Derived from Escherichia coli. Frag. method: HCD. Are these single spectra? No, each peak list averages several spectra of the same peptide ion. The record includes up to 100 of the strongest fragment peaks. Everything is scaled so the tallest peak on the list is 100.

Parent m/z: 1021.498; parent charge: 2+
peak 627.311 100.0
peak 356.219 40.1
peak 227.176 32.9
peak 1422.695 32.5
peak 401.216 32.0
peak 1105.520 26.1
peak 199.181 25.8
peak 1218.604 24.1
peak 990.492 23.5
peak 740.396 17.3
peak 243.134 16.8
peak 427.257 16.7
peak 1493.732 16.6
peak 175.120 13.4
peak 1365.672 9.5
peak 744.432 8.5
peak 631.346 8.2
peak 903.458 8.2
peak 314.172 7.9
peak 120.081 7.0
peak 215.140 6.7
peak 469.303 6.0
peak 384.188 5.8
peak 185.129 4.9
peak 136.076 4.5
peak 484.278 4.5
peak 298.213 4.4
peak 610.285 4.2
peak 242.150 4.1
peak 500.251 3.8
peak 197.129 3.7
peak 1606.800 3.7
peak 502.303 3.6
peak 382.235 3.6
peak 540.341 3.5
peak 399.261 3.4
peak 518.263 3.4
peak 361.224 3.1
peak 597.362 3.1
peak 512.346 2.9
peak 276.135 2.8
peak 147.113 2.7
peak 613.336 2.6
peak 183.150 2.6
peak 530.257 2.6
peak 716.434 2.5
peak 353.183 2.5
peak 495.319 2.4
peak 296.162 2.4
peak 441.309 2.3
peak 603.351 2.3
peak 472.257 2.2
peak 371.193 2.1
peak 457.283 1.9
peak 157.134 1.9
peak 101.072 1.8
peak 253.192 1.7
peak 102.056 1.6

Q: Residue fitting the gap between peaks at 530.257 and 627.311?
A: The gap comes to 97.054. The residue that fits is proline (P), residue mass 97.053.

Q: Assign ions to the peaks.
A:
- y1 +R, 175.120
- y3 +PE, 401.216
- y4 +E, 530.257
- y5 +P, 627.311
- y6 +I, 740.396
- y7 +Y, 903.458
- y8 +S, 990.492
- y9 +D, 1105.520
- y10 +L, 1218.604
- y11 +F, 1365.672
- y12 +G, 1422.695
- y13 +A, 1493.732
- b2 +IL, 227.176
- y3-NH3, 384.188
- y5-NH3, 610.285
- a2, 199.181
- int(LA-CO), 157.134
- int(LA), 185.129
- int(LAG), 242.150
- int(AGF), 276.135
- E immonium, 102.056
- F immonium, 120.081
- Y immonium, 136.076

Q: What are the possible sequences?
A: ILE(+79.97)LAGFLDSYIPEPER
Est. probability: 99%

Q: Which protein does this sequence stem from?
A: Elongation factor Tu 2 (tufB, P0CE48), residues 189 to 205; the same sequence is also encoded elsewhere (other genes: 1).